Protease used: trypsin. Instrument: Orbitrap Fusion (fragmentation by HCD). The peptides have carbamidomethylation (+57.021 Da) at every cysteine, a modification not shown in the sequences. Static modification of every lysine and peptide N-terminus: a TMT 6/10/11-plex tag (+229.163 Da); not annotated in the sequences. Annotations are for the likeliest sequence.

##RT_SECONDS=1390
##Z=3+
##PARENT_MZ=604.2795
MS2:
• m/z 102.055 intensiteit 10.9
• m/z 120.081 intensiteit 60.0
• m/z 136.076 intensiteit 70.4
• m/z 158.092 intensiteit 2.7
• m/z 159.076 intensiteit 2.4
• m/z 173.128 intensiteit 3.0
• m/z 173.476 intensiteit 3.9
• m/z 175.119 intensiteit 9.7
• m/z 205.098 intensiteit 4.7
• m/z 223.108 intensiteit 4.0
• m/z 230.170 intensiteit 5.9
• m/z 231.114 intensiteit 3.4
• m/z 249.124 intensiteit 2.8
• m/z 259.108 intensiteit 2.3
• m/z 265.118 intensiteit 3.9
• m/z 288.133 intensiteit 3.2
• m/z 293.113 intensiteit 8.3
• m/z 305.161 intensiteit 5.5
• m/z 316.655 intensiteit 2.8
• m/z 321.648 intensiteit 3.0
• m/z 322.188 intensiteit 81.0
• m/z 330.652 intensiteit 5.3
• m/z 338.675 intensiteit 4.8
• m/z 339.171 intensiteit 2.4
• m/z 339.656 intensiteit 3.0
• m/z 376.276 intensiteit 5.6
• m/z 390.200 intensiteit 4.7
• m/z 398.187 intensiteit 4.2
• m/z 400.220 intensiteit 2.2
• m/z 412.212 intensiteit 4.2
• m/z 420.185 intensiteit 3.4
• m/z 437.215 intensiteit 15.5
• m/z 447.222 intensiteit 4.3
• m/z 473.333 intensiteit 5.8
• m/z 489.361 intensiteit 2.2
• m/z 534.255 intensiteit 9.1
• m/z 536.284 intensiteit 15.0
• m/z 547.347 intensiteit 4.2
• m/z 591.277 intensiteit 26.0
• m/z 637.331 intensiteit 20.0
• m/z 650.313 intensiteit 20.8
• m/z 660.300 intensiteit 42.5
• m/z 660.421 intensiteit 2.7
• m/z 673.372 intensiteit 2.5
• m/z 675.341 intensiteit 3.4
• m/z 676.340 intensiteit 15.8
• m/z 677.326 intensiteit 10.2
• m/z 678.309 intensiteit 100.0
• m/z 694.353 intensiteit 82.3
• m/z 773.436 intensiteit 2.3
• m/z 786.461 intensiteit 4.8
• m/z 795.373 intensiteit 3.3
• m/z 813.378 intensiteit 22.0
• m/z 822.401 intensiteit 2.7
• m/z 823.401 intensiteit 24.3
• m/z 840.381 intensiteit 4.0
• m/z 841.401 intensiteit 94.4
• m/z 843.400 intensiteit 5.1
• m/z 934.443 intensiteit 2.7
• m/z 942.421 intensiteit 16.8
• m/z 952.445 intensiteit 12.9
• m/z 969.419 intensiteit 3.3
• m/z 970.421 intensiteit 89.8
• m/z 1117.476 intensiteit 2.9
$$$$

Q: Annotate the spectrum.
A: 175.12 is y1 +R, 322.19 is y2 +F, 437.22 is y3 +D, 536.28 is y4 +V, 637.33 is y5 +T, 694.35 is y6 +G, 390.20 is b1 +C, 447.22 is b2 +G, 534.26 is b3 +S, 591.28 is b4 +G, 678.31 is b5 +S, 970.42 is b7 +YE, 1117.48 is b8 +F, 158.09 is y1-NH3, 305.16 is y2-NH3, 420.19 is y3-NH3, 676.34 is y6-H2O, 677.33 is y6-NH3, 338.68 is y6-H2O++, 412.21 is y7-H2O++, 952.45 is y8-H2O, 660.30 is b5-H2O, 650.31 is a5, 942.42 is a7, 159.08 is GT internal, 205.10 is FG internal, 265.12 is YE-CO internal, 293.11 is YE internal, 102.06 is immonium E, 120.08 is immonium F, 136.08 is immonium Y, 230.17 is tag ion

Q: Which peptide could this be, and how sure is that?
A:
- CGSGSYEFGTVDFR: 99%

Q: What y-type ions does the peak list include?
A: y1, y2, y3, y4, y5 and y6.

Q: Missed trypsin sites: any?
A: None present.